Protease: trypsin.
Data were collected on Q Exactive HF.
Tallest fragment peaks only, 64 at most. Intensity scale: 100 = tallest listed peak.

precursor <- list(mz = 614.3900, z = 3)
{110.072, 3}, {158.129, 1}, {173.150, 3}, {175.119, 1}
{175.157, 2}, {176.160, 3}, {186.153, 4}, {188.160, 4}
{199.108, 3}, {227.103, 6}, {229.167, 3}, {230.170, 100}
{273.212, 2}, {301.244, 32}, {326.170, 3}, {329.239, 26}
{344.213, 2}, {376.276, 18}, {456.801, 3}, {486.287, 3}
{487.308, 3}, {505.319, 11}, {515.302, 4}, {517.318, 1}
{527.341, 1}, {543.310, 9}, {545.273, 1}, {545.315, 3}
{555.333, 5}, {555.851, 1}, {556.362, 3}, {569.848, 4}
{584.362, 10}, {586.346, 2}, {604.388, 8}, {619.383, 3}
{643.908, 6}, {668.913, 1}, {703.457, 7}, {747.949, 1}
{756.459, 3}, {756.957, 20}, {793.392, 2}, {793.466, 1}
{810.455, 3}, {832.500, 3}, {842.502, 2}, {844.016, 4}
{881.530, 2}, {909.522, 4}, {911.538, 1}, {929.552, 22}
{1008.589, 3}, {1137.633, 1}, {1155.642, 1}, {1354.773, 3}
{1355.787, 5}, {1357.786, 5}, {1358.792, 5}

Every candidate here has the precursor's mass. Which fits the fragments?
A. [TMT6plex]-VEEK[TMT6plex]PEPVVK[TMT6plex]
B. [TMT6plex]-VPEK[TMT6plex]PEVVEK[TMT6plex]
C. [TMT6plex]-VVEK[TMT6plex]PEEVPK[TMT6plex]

B fits best.

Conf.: 90%
Fragment matches: 376.276 = y1; 505.319 = y2; 604.388 = y3; 703.457 = y4; 832.500 = y5; 929.552 = y6; 643.908 = y7 2+; 756.957 = y9 2+; 329.239 = b1; 555.333 = b3; 456.801 = b4 2+; 569.848 = b6 2+; 619.383 = b7 2+; 668.913 = b8 2+; 487.308 = y2-H2O; 911.538 = y6-H2O; 747.949 = y9-H2O 2+; 301.244 = a1; 527.341 = a3; 199.108 = internal-PE-CO; 227.103 = internal-PE; 326.170 = internal-PEV; 584.362 = internal-PEK[TMT6plex]; 810.455 = internal-PEK[TMT6plex]PE; 909.522 = internal-PEK[TMT6plex]PEV; 230.170 = intact tag